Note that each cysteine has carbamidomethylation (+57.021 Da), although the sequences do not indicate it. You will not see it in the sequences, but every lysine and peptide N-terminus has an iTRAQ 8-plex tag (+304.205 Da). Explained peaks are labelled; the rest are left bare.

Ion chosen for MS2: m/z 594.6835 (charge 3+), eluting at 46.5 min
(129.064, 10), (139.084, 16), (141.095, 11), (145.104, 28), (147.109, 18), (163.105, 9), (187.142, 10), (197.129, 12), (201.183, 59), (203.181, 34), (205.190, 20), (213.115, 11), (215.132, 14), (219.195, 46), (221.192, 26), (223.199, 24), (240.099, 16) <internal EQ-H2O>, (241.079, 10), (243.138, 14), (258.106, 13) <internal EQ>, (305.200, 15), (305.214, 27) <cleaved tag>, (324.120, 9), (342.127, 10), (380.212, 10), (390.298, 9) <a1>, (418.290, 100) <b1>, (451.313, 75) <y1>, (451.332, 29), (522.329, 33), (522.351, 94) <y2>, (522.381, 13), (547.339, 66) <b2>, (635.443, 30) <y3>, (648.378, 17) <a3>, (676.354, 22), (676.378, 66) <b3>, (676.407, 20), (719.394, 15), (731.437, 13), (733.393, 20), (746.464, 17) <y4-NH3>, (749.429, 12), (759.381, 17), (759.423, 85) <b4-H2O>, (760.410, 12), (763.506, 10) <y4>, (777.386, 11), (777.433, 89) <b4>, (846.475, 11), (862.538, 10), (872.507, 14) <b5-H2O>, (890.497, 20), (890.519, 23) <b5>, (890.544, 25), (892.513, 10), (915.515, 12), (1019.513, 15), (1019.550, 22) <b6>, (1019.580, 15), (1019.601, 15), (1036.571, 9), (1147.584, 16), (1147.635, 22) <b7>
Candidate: LEETLEQLAK
Confidence: 0.75
Other contenders: LEETIEQLAK (0.25)
Neutral mass: 1781.029 Da

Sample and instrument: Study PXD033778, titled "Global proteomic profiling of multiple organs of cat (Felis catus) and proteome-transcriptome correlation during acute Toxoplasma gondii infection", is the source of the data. In terms of species, the sample is from Felis catus. Sample details: time: 7 days post-infection. The peptides come from proteins digested with trypsin. Instrument of acquisition: TripleTOF 5600.